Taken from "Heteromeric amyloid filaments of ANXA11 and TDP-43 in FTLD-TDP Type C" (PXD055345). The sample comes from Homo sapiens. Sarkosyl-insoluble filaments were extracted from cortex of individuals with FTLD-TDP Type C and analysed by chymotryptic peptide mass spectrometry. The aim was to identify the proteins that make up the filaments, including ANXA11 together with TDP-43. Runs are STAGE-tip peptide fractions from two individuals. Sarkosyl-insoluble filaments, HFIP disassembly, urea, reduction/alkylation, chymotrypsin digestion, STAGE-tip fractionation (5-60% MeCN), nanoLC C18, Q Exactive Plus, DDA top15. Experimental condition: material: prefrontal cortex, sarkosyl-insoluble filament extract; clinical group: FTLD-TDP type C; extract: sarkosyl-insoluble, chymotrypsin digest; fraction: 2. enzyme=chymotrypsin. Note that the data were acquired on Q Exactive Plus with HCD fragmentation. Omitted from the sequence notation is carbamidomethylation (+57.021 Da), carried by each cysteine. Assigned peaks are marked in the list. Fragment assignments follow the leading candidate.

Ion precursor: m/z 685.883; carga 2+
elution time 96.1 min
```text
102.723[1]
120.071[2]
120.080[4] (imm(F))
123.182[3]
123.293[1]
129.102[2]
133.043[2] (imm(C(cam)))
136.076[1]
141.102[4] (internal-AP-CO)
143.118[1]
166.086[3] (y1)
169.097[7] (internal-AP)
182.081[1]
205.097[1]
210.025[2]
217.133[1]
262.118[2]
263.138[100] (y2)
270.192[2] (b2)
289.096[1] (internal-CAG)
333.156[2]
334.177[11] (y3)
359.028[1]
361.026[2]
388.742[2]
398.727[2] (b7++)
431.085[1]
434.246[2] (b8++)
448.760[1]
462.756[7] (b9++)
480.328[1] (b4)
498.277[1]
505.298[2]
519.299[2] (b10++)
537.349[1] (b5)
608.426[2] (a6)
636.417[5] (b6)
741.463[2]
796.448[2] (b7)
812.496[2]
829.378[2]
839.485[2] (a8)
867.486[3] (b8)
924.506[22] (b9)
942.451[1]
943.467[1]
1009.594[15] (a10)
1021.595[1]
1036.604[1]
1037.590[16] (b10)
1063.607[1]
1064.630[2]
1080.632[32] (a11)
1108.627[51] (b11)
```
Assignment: RLPLGVCAGIAPF - firm, 99%
PTMs: only the fixed ones | Chemical formula: C63H103N17O15S | Matched intensity: 87% | Source protein: Methylmalonate-semialdehyde/malonate-semialdehyde dehydrogenase [acylating], mitochondrial (ALDH6A1, Q02252) | Measured neutral mass: 1369.751 Da